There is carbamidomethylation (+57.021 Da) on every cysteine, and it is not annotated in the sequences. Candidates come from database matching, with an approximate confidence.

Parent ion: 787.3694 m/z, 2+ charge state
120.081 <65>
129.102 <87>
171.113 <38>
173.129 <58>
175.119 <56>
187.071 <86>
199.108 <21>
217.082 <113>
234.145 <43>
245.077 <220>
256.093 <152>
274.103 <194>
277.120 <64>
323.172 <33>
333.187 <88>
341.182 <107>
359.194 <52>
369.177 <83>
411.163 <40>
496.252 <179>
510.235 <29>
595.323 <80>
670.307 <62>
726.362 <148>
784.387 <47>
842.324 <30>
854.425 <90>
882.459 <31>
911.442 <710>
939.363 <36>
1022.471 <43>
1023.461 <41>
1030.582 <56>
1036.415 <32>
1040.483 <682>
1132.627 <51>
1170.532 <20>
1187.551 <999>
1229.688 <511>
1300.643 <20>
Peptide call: ADSIFEGQMVYSAR
Match confidence: secure, 99%
Monoisotopic mass: 1572.7242 Da | Matched intensity: 69% | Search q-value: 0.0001 | Measured neutral mass: 1572.724 Da | Order not fixed by the main ion series: A1-D2, S12-A13
Marked peaks:
Imm-F 120.081
y1 175.119
b2 187.071
b3-18 256.093
b3 274.103
int. FE 277.120
y3 333.187
b4-18 369.177
y4 496.252
y5 595.323
y6 726.362
y7 854.425
y8 911.442
y9-18 1022.471
y9-17 1023.461
y9 1040.483
y10-17 1170.532
y10 1187.551
y11 1300.643

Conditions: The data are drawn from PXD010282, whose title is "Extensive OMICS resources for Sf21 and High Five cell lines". The study covers Spodoptera frugiperda and Trichoplusia ni. Recorded for this sample: strain: High Five; material: cells; extract: tryptic peptides, high pH reversed-phase prefractionated; method: MaxQuant Andromeda peak list, HCD FTMS. Protease: trypsin. Fragment peaks have been charge-reduced to 1+ wherever their charge could be determined.